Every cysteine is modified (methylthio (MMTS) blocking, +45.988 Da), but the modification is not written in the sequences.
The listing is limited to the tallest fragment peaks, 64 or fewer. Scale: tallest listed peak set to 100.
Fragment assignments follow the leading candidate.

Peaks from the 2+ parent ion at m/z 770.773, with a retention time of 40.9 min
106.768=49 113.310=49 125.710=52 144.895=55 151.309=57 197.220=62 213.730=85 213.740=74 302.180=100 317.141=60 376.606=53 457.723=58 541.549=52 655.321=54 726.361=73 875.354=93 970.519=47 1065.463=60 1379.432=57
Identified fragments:
- 655.321: y5
- 726.361: y6
- 875.354: y7
Candidate sequences:
1. GDSCQECAPGYYR, probability 0.90
Mods: only the fixed ones
Chemical formula: C61H89N17O22S4
Share of listed intensity explained: 18%
Backbone bonds with an ion: 3 of 12
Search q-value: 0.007
Precursor neutral mass: 1539.531 Da
Stretches of unproven order: G1-E6, P9-R13

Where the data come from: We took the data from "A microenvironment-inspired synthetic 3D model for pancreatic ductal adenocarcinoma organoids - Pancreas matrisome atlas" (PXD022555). Biological source: Mus musculus. Conditions of this sample: strain: C57BL/6; material: pancreas; health: normal; extract: extracellular matrix proteins. Enzyme: trypsin. The measurements were made on Q Exactive HF-X.